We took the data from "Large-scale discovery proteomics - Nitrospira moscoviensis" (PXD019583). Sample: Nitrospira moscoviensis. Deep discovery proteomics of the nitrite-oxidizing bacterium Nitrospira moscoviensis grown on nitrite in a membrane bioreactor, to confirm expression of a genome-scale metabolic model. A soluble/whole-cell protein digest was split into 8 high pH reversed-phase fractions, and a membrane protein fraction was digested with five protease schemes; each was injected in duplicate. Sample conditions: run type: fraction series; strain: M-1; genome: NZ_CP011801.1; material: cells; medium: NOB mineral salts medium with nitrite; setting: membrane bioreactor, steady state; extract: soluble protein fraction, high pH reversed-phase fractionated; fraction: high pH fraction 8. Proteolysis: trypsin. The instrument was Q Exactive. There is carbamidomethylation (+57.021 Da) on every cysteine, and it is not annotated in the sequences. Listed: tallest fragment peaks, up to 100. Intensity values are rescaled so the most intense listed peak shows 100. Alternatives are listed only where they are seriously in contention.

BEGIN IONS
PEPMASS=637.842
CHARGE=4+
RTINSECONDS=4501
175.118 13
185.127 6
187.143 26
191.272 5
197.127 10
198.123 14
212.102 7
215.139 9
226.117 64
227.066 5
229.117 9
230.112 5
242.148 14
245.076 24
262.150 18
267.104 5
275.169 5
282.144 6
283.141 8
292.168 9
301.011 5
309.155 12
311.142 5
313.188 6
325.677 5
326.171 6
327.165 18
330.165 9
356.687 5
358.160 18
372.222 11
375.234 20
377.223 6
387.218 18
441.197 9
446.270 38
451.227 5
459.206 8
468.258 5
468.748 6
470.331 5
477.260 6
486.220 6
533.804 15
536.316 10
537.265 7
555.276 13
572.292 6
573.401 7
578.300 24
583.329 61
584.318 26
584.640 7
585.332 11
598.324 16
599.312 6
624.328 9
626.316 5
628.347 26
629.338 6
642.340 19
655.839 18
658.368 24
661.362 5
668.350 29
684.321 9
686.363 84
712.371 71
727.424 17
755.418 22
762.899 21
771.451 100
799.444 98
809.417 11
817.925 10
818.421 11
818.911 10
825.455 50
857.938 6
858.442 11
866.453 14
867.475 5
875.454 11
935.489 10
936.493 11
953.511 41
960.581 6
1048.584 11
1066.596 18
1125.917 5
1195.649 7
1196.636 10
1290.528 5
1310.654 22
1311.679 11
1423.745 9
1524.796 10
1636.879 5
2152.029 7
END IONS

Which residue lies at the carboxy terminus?
It is arginine (R).

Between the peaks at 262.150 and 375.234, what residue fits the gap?
Taking the difference yields 113.084, in agreement with leucine or isoleucine (L/I), residue mass 113.084.

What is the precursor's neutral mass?
That works out to 2547.339 Da: (m/z − 1.00728) × 4.

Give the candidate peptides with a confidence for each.
MVRPTTIPQTLDELQIEHAISR [99%]

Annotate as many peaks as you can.
y1 +R	175.118
y2 +S	262.150
y3 +I	375.234
y4 +A	446.270
y5 +H	583.329
y5++	292.168
y6 +E	712.371
y6++	356.687
y7 +I	825.455
y8 +Q	953.511
y8++	477.260
y9 +L	1066.596
y9++	533.804
y10 +E	1195.649
y10++	598.324
y11 +D	1310.654
y11++	655.839
y12 +L	1423.745
y13 +T	1524.796
y13++	762.899
y15++ +PQ	875.454
b3 +MVR	387.218
b6 +PTT	686.363
b7 +I	799.444
y8-NH3	936.493
y8-H2O++	468.258
y8-NH3++	468.748
y9-H2O	1048.584
y14-H2O++	817.925
y14-NH3++	818.421
y15-H2O++	866.453
b6-H2O	668.350
a6	658.368
a7	771.451
internal AI	185.127
internal TI-CO	187.143
internal TI-H2O	197.127
internal PQ-CO	198.123
internal QT-H2O	212.102
internal TI	215.139
internal PQ	226.117
internal DE-H2O	227.066
internal LD	229.117
internal QT	230.112
internal LQ	242.148
internal DE	245.076
internal PQT-H2O	309.155
internal PQT	327.165
internal TLD	330.165
internal LDE	358.160
internal IEHA	451.227
internal TLDE	459.206
internal DELQ	486.220
internal PQTLD	555.276
internal PQTLDE	684.321

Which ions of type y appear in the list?
y1, y2, y3, y4, y5, y6, y7, y8, y9, y10, y11, y12, y13 and y15.

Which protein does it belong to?
Methylaspartate mutase (NITMOv2_3302, A0A0K2GFF6), residues 363 to 384.